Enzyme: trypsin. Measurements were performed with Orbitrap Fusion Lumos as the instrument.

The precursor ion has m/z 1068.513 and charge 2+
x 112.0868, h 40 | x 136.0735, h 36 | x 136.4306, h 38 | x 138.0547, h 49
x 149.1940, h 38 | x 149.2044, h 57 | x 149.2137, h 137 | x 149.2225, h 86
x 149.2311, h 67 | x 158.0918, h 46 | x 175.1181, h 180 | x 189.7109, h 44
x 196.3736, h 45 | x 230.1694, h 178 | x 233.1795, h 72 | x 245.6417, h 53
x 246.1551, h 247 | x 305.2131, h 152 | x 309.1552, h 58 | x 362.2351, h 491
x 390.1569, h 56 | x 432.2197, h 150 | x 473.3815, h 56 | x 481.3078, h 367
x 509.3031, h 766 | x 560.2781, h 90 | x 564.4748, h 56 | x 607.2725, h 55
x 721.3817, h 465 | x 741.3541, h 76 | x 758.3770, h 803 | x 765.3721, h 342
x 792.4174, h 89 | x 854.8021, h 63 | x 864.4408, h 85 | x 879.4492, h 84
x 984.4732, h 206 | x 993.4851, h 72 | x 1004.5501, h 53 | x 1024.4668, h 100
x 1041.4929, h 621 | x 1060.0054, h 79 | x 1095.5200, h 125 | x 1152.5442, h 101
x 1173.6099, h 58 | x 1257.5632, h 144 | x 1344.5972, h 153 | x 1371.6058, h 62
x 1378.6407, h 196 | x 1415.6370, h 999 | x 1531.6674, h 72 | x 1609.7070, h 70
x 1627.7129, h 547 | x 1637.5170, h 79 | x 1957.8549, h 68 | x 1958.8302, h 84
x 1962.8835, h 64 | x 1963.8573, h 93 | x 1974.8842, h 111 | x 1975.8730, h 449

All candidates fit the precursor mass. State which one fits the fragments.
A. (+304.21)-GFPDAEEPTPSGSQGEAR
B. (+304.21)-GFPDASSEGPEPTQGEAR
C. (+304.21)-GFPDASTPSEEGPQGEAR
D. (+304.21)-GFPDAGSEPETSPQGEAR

Answer: B, (+304.21)-GFPDASSEGPEPTQGEAR.

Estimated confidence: secure
Peak identities: 112.0868 is immonium R-NH3, 158.0918 is y1-NH3, 175.1181 is y1, 246.1551 is y2, 305.2131 is intact tag, 362.2351 is b1, 432.2197 is y4, 481.3078 is a2, 509.3031 is b2, 560.2781 is y5, 721.3817 is b4, 741.3541 is y7-NH3, 758.3770 is y7, 792.4174 is b5, 879.4492 is b6, 984.4732 is y9, 1024.4668 is y10-NH3, 1041.4929 is y10, 1095.5200 is b8, 1152.5442 is b9, 1257.5632 is y12, 1344.5972 is y13, 1378.6407 is b11, 1415.6370 is y14, 1609.7070 is y16-H2O, 1627.7129 is y16